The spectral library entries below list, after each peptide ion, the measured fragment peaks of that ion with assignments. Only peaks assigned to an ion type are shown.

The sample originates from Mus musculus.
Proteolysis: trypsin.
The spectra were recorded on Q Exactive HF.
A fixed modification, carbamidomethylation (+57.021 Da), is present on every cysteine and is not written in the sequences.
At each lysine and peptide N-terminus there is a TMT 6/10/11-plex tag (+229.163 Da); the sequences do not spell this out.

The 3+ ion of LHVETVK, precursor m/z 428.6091
102.056 6 imm E
110.072 49 imm H
173.129 6 internal TV-CO
183.113 1 internal TV-H2O
201.124 6 internal TV
209.140 2 internal HV-CO
229.118 4 internal VE
230.170 54 cleaved tag
237.134 2 internal HV
240.660 26 b2++
290.195 3 b3++
315.260 26 a1
343.254 77 b1
354.716 4 b4++
359.249 2 y1-NH3
376.276 61 y1
396.235 3 b5-H2O++
452.319 29 a2
475.345 24 y2
480.314 100 b2
551.387 3 a3
558.382 2 y3-H2O
576.393 25 y3
579.382 5 b3
687.425 8 y4-H2O
705.436 12 y4
708.425 3 b4
Conf.: 99%

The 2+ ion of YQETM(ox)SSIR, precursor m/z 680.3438
101.072 5 imm Q
102.056 3 imm E
112.087 11 imm R-NH3
136.076 7 imm Y
158.093 18 y1-NH3
175.119 67 y1
230.170 100 cleaved tag
271.177 7 y2-NH3
288.204 7 y2
358.208 5 y3-NH3
365.239 21 a1
375.235 12 y3
393.234 30 b1
445.242 4 y4-NH3
462.267 10 y4
493.298 9 a2
521.293 34 b2
622.340 10 a3
646.353 15 y6-CH4SO
648.344 92 precursor-CH4SO++
650.336 29 b3
723.388 11 a4
733.372 7 b4-H2O
751.384 22 b4
775.395 9 y7-CH4SO
834.422 14 b5-CH4SO
903.451 24 y8-CH4SO
921.454 12 b6-CH4SO
1008.485 13 b7-CH4SO
Conf.: 99%

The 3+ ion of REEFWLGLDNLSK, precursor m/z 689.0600
102.056 9 imm E
120.081 30 imm F
143.118 10 internal LG-CO
159.092 35 imm W
171.113 7 internal LG
183.113 6 internal LS-H2O
201.124 5 internal LS
229.119 8 internal LD
230.078 5 internal DN
230.171 100 cleaved tag
322.682 22 b3++
376.276 79 y1
396.217 11 b4++
463.309 66 y2
489.253 19 b5++
498.290 3 b2-NH3
515.316 5 b2
545.799 14 b6++
574.310 23 b7++
576.392 13 y3
616.360 7 a3
627.331 14 b3-NH3
644.358 14 b3
745.389 8 b10++
763.431 5 a4
774.400 19 b4-NH3
788.440 6 y5-NH3
791.428 15 b4
805.463 15 y5
949.512 19 a5
960.479 8 b5-NH3
975.569 11 y7
977.504 15 b5
1119.612 5 a7
1130.582 5 b7-NH3
1147.614 12 b7
1375.720 6 b9
Conf.: 99%

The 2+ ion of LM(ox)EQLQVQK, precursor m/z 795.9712
101.072 5 imm Q
102.056 2 imm E
230.171 100 cleaved tag
315.260 23 a1
343.255 24 b1
376.276 30 y1
426.292 8 b2-CH4SO
486.325 2 y2-H2O
487.308 5 y2-NH3
490.291 3 b2
504.335 19 y2
555.335 12 b3-CH4SO
603.405 12 y3
619.336 3 b3
683.394 19 b4-CH4SO
713.452 2 y4-H2O
714.439 4 y4-NH3
719.401 2 a4
731.463 10 y4
747.392 4 b4
763.971 23 precursor-CH4SO++
844.548 6 y5
860.476 2 b5
924.537 17 b6-CH4SO
955.583 2 y6-NH3
972.610 5 y6
988.537 2 b6
1023.605 6 b7-CH4SO
1083.635 2 y7-H2O
1101.647 3 y7
1151.670 4 b8-CH4SO
1184.687 5 y8-CH4SO
Conf.: 99%

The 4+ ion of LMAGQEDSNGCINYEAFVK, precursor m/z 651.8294
101.072 9 imm Q
102.056 20 imm E
104.053 2 imm M
120.081 56 imm F
133.043 8 imm C(cam)
136.076 47 imm Y
186.088 10 internal GQ
191.118 5 internal AF-CO
203.066 2 internal DS
218.060 5 internal GC
219.113 2 internal AF
227.067 2 internal ED-H2O
228.135 5 internal IN
230.171 48 cleaved tag
241.094 4 internal SNG-H2O
245.077 4 internal ED
250.119 8 internal NY-CO
259.104 7 internal SNG
265.119 4 internal YE-CO
278.114 6 internal NY
293.113 5 internal YE
315.260 12 a1
343.254 32 b1
359.250 2 y1-NH3
374.131 5 internal DSNG
376.276 100 y1
388.165 2 internal CIN
407.156 5 internal NYE
446.301 2 a2
474.296 39 b2
475.345 57 y2
517.337 6 a3
545.333 45 b3
602.354 32 b4
622.414 31 y3
693.451 29 y4
702.420 11 a5
730.413 35 b5
804.486 2 y5-H2O
822.495 6 y5
831.463 2 a6
842.436 2 b6-NH3
859.455 11 b6
974.484 15 b7
1061.513 5 b8
1099.599 2 y7
1175.549 2 b9
1232.575 2 b10
Conf.: 99%

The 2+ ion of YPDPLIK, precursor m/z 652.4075
136.076 2 imm Y
183.150 5 internal PL-CO
185.092 2 internal PD-CO
211.145 7 internal PL
213.087 7 internal PD
230.171 100 cleaved tag
310.140 3 internal PDP
324.229 2 internal PLI
365.239 27 a1
376.277 33 y1
393.234 27 b1
423.225 6 internal PDPL
489.361 20 y2
490.289 1 b2
602.445 5 y3
605.314 29 b3
699.498 50 y4
787.455 3 a5
814.527 2 y5
815.455 3 b5
911.579 7 y6
Conf.: 99%